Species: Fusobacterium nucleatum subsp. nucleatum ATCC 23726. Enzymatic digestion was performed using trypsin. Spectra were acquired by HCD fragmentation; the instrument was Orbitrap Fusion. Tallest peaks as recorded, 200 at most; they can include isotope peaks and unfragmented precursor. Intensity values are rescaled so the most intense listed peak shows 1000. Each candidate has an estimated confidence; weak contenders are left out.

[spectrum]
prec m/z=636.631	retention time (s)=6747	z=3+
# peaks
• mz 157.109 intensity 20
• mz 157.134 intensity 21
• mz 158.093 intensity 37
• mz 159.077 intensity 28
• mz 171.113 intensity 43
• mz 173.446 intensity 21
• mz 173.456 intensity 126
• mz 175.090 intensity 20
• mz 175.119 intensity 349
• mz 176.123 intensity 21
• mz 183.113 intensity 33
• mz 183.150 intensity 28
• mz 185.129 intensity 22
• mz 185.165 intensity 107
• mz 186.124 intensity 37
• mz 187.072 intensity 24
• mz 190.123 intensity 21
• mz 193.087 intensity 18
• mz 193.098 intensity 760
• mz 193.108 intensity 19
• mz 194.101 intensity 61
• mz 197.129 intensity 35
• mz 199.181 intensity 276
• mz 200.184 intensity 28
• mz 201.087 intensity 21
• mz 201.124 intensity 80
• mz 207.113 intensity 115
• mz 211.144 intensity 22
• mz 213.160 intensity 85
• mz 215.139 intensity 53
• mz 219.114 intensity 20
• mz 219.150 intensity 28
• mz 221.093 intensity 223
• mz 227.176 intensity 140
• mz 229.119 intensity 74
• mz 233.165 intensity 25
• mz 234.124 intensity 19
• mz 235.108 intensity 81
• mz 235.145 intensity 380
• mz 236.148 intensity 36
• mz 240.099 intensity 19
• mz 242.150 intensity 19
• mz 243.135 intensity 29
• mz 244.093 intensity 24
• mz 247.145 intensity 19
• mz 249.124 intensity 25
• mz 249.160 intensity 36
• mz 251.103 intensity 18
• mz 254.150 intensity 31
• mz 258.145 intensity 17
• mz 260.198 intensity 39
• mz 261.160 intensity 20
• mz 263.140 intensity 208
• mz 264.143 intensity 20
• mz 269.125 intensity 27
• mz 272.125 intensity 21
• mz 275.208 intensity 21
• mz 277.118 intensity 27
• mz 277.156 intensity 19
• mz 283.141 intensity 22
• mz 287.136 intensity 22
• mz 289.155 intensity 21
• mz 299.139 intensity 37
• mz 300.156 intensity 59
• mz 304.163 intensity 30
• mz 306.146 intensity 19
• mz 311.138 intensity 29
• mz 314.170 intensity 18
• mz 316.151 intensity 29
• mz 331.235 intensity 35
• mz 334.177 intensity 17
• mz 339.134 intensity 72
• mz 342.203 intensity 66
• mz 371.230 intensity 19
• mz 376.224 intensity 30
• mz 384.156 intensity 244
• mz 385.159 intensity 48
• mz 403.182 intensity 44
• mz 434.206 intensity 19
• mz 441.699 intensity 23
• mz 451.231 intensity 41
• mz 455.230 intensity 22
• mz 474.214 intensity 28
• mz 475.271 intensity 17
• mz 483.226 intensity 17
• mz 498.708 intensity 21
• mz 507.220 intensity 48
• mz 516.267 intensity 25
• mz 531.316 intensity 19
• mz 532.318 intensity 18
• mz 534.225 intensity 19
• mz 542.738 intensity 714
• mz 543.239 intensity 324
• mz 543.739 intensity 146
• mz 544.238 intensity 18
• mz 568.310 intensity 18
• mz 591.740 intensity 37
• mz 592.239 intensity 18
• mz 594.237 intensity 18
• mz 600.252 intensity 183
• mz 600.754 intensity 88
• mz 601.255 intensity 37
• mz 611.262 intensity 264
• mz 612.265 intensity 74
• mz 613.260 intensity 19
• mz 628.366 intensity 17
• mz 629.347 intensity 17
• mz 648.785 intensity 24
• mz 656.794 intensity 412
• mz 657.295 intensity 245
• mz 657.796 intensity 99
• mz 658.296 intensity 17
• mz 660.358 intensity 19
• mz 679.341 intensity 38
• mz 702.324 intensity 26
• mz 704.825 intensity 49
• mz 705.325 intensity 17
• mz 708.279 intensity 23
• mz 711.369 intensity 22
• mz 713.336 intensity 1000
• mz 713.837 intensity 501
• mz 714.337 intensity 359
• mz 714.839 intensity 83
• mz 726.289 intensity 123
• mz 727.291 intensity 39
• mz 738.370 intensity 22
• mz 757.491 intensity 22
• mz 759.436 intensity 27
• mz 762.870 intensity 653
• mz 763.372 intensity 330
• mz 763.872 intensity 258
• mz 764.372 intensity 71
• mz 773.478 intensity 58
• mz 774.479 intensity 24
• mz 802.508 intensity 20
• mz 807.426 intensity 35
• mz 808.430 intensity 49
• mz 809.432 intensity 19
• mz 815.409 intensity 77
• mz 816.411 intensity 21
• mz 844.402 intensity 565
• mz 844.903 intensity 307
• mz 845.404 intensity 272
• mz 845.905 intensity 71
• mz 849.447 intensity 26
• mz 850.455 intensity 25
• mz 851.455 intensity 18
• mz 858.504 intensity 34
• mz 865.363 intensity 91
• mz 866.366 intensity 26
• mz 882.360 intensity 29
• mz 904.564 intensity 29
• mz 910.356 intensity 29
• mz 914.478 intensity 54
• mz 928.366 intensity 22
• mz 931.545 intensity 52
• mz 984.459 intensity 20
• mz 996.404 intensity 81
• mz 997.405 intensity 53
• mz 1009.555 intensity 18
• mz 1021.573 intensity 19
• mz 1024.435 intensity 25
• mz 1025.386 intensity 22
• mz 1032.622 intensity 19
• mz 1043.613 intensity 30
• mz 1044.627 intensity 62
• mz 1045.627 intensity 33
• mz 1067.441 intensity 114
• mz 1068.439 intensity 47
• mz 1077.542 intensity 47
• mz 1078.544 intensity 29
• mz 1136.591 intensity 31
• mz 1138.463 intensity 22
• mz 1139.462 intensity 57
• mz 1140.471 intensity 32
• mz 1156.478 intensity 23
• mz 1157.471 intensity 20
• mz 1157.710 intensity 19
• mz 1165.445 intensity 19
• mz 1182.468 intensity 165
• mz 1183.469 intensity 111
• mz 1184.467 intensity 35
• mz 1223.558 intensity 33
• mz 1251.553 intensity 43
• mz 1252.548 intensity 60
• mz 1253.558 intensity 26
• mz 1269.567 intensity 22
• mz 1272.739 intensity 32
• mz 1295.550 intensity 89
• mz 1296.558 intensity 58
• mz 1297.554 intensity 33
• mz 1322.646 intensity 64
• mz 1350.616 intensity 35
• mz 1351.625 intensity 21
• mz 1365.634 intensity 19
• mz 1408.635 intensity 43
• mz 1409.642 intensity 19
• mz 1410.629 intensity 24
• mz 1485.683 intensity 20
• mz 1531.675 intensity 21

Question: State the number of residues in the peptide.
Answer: 15 amino acid residues.

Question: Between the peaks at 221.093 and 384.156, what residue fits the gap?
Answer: Subtraction gives 163.063, which matches the residue mass of tyrosine (Y) (163.063).

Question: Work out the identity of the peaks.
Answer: 157.109 y1-H2O, 158.093 y1-NH3, 159.077 internal DA-CO, 175.119 y1, 176.123 y1+i, 185.165 internal VL-CO, 187.072 internal DA, 193.098 a2, 194.101 a2+i, 199.181 internal LL-CO, 200.184 internal LL-CO+i, 201.124 internal LD-CO, 213.160 internal VL, 221.093 b2, 227.176 internal LL, 229.119 internal LD, 235.145 internal YV-CO, 236.148 internal YV-CO+i, 249.124 internal FE-CO, 263.140 internal YV, 264.143 internal YV+i, 277.118 internal FE, 287.136 y2-NH3, 300.156 internal LDA, 304.163 y2, 342.203 internal LLD, 376.224 internal YVL, 384.156 b3, 385.159 b3+i, 434.206 y3-NH3, 441.699 y6(2+), 451.231 y3, 455.230 a4, 474.214 internal DAMR, 483.226 b4, 498.708 y7-NH3(2+), 507.220 y7(2+), 534.225 y8-NH3(2+), 542.738 y8(2+), 543.239 y8(2+)+i, 543.739 y8(2+)+2i, 544.238 y8(2+)+3i, 591.740 y9-NH3(2+), 592.239 y9-NH3(2+)+i, 594.237 y4-NH3, 600.252 y9(2+), 600.754 y9(2+)+i, 601.255 y9(2+)+2i, 611.262 y4, 612.265 y4+i, 656.794 y10(2+), 657.295 y10(2+)+i, 657.796 y10(2+)+2i, 658.296 y10(2+)+3i, 704.825 y11-NH3(2+), 705.325 y11-NH3(2+)+i, 708.279 y5-H2O, 713.336 y11(2+), 713.837 y11(2+)+i, 714.337 y11(2+)+2i, 714.839 y11(2+)+3i, 726.289 y5, 727.291 y5+i, 762.870 y12(2+), 763.372 y12(2+)+i, 763.872 y12(2+)+2i, 764.372 y12(2+)+3i, 844.402 y13(2+), 844.903 y13(2+)+i, 845.404 y13(2+)+2i, 845.905 y13(2+)+3i, 865.363 y6-NH3, 866.366 y6-NH3+i, 996.404 y7-NH3, 997.405 y7-NH3+i, 1067.441 y8-NH3, 1068.439 y8-NH3+i, 1182.468 y9-NH3, 1183.469 y9-NH3+i, 1184.467 y9-NH3+2i, 1295.550 y10-NH3, 1296.558 y10-NH3+i, 1297.554 y10-NH3+2i, 1408.635 y11-NH3, 1409.642 y11-NH3+i

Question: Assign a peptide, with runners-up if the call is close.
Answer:
1) GYYVLLDAMRDC[Carbamidomethyl]FER 99%

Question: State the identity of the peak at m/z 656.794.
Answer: At m/z 656.794: y10(2+), corresponding to the last 10 residues (LDAMRDCFER), charge 2+.